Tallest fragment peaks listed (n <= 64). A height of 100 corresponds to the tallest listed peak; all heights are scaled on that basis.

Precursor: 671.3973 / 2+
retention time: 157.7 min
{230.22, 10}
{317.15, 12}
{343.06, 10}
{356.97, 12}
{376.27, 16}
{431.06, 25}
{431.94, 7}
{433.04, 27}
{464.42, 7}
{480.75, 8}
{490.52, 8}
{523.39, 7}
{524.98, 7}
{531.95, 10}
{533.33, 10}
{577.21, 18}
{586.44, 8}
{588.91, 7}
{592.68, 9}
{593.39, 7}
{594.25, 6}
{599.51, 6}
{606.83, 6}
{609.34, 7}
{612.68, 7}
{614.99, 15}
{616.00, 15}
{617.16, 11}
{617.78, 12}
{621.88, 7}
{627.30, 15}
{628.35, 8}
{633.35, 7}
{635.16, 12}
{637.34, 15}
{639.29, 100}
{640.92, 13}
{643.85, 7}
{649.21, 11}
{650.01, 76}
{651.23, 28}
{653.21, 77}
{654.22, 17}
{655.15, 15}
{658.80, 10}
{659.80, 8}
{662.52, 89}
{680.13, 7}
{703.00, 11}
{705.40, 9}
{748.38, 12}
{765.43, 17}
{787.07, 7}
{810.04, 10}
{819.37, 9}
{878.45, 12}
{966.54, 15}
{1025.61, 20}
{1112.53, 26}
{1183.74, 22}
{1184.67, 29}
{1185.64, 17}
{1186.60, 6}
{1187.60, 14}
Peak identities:
* 376.27 = y1+
* 523.39 = y2+
* 637.34 = y3+
* 765.43 = y4+
* 878.45 = y5+
* 1025.61 = y6+
* 317.15 = b1+
* 464.42 = b2+
* 577.21 = b3+
* 705.40 = b4+
* 819.37 = b5+
* 966.54 = b6+
* 748.38 = y4-NH3+
* 662.52 = prec-H2O++
Peptide: [+229.1629]-SFLQNFK[+229.1629]
Reliability: 99%
Chemical formula: C58[13C]8H102N12[15N]2O15
Precursor mass error: -4.3 ppm
Share of listed intensity explained: 24%
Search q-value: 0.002
Protein match: Fatty-acid amide hydrolase 1 (Faah, P97612)
Position in protein: 387-393
Observed mass: 1340.780 Da
Residues the ladder does not order: none

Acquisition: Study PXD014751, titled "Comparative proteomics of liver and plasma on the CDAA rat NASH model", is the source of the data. The sample material stems from Rattus norvegicus. Sample details: strain: Han Wistar (RjHan:WI); time: 12 weeks on diet; diet: CDAA and CSAA animals mixed in one TMT plex. Proteins were subjected to digestion with trypsin. Instrument: Orbitrap Fusion Lumos; fragmentation: CID. Fragment m/z values are accurate only to about 0.5.